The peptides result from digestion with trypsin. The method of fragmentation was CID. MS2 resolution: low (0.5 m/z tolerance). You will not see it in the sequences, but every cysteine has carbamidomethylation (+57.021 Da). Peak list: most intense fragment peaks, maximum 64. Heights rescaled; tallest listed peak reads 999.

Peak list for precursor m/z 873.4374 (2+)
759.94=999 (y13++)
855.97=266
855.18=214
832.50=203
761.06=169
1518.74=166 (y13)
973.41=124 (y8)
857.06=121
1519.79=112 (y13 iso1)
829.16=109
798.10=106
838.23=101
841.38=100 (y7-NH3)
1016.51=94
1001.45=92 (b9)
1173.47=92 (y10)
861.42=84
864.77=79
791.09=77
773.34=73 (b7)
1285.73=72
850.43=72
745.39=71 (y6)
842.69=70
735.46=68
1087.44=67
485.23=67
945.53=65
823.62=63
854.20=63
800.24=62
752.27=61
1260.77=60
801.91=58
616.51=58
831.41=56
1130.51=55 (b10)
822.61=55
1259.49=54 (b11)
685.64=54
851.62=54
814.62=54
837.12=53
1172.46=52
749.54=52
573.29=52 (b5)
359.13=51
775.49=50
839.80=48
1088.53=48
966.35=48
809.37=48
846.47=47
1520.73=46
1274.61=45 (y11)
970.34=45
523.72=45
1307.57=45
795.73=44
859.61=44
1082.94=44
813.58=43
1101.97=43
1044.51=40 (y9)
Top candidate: VQPFTEADLEELQAR
Reliability: high, 99%
Elemental formula: C76H120N20O27
Calculated monoisotopic mass: 1744.8632 Da
Error: -1.7 ppm
Bonds covered: 8 of 14
Observed mass: 1744.860 Da
Order taken from the database: V1-Q2, P3-F4, D8-L9, L12-R15